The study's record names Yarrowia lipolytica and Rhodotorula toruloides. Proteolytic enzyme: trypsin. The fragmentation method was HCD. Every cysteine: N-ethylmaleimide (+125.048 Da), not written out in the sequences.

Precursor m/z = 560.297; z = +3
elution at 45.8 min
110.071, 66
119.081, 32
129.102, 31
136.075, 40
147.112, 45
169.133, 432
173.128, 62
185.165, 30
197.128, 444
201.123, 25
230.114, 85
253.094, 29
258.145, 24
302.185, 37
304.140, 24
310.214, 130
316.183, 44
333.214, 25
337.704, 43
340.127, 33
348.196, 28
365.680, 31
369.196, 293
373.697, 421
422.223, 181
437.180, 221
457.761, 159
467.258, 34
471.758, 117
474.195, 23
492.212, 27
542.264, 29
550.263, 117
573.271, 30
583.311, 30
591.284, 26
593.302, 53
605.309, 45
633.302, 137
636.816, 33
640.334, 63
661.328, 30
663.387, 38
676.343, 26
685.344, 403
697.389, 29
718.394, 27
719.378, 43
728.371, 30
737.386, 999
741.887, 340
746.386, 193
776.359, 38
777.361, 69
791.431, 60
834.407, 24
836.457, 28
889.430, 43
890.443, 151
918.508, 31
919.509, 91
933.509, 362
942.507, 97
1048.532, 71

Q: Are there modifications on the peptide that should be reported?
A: No, none to report.

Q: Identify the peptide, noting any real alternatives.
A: PVIPSHDPVPGSYSVK
Confidence: firm

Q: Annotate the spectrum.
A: y_1 = 147.112; y_3 = 333.214; y_5 = 583.311; y_6 = 640.334; y_7 = 737.386; y_7²⁺ = 369.196; y_8 = 836.457; y_9 = 933.509; y_9²⁺ = 467.258; y_10 = 1048.532; y_11²⁺ = 593.302; y_12²⁺ = 636.816; y_13²⁺ = 685.344; y_14²⁺ = 741.887; b_2 = 197.128; b_3 = 310.214; b_6²⁺ = 316.183; b_7 = 746.386; b_7²⁺ = 373.697; b_8²⁺ = 422.223; b_9 = 942.507; b_9²⁺ = 471.758; y_1-H2O = 129.102; y_7-H2O = 719.378; y_13-H2O²⁺ = 676.343; b_7-H2O = 728.371; a_2 = 169.133; a_7 = 718.394; HD internal = 253.094; SHD internal = 340.127; PSHD internal = 437.180; PGSYS internal = 492.212; PGSYSV internal = 591.284; PSHDPV internal = 633.302; imm(H) = 110.071; imm(Y) = 136.075

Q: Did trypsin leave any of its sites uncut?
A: Missed cleavages: none.

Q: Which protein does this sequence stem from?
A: RHTO0S13e00870g1_1 (RHTO0S_13e00870g, A0A061BBM5, Rhodotorula toruloides), residues 2 to 17 (shared; other genes: 2).

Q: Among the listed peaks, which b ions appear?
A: b2, b3, b6, b7, b8 and b9.

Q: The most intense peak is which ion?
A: mz=737.386; ion=y_7; description=the last 7 residues (PGSYSVK), charge 1+